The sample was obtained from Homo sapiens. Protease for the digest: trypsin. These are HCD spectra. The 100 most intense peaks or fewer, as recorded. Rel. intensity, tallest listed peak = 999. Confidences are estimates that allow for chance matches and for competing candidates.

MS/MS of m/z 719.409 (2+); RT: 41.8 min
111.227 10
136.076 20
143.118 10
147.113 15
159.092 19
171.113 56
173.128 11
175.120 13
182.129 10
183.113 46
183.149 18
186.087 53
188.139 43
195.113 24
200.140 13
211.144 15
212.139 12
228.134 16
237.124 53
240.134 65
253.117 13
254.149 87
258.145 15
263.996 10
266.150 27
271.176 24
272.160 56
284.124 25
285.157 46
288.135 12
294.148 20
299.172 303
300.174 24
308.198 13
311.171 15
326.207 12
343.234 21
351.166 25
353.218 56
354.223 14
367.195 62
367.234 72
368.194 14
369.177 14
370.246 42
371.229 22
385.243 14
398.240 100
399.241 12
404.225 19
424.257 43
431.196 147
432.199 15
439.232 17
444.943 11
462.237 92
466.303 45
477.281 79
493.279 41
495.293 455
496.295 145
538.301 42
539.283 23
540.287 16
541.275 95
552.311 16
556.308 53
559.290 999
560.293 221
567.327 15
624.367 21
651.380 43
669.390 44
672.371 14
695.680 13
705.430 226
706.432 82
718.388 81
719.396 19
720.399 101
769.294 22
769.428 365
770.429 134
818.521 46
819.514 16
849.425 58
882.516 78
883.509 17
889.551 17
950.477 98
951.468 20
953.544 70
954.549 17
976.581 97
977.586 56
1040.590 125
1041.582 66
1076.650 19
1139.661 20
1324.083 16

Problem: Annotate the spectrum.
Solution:
143.118,a2
147.113,y1
171.113,b2
183.149,int. LP-CO
186.087,int. GQ
195.113,int. PP
200.140,int. QV-CO
211.144,int. LP
228.134,int. QV
240.134,int. VSA-H2O
254.149,int. SAL-H2O
258.145,int. VSA
266.150,int. PPA
271.176,a3
272.160,int. SAL
285.157,int. GQV
294.148,y2
299.172,b3
300.174,b3+i
308.198,int. PLP
370.246,a4
371.229,int. VSAL
398.240,b4
399.241,b4+i
462.237,y4
477.281,y9^2
495.293,y5-CH4SO
496.295,y5-CH4SO+i
538.301,b6-H2O
539.283,b6-NH3
540.287,b6-NH3+i
556.308,b6
559.290,y5
560.293,y5+i
651.380,b7-H2O
669.390,b7
672.371,y6
705.430,y7-CH4SO
706.432,y7-CH4SO+i
769.428,y7
770.429,y7+i
882.516,y8
889.551,y9-CH4SO
953.544,y9
954.549,y9+i
976.581,b10
977.586,b10+i
1040.590,y10
1139.661,y11

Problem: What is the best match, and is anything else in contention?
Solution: LGQVSALPLPPAM(ox)K [secure]

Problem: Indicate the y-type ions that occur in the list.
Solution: y1, y2, y4, y5, y6, y7, y8, y9, y10 and y11.

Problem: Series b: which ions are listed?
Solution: b2, b3, b4, b6, b7 and b10.

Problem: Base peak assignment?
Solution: The peak at m/z 559.290 is assigned to y5, which represents the last 5 residues (PPAMK), charge 1+.

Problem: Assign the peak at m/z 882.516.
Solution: Peak m/z 882.516 -> y8: the last 8 residues (LPLPPAMK), charge 1+.